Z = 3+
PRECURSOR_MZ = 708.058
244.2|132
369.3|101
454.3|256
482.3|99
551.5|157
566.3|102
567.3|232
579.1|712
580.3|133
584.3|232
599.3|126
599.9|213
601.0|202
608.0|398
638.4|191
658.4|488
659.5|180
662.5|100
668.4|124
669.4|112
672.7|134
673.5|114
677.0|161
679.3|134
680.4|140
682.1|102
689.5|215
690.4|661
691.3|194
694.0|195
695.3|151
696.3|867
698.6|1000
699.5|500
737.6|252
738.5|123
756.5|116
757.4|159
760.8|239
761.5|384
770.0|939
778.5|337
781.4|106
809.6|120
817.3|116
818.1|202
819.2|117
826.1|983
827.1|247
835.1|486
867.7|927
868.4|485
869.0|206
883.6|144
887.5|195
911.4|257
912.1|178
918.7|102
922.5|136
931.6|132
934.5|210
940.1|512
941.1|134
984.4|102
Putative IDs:
1. ELNLNPQINGTM[+15.9949]LTIPIPK (prob. 0.99)
Molecular formula: C94H160N24O29S | Calculated monoisotopic mass: 2121.1504 Da | Explained intensity: 28% | Measured neutral mass: 2121.152 Da | Order not fixed by the main ion series: E1-N5, P6-Q7, N9-M12, P16-I17, P18-K19
Ions assigned: 826.1 -> b15-H2O++, 770.0 -> y14++, 940.1 -> b17++, 835.1 -> b15++, 778.5 -> b14++, 454.3 -> y4, 567.3 -> y5, 584.3 -> b5, 883.6 -> y16++ or b16++, 922.5 -> b8, 244.2 -> y2, 668.4 -> y6, 809.6 -> b7, 781.4 -> y7, 566.3 -> b5-H2O

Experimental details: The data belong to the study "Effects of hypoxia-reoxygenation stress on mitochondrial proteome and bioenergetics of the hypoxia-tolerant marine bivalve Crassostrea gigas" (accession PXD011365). Sample: Magallana gigas. Sample details: material: gill mitochondria; extract: phosphoprotein-enriched mitochondrial proteins. Protein cleavage by trypsin. Low-resolution MS/MS; allow 0.5 m/z on fragment masses.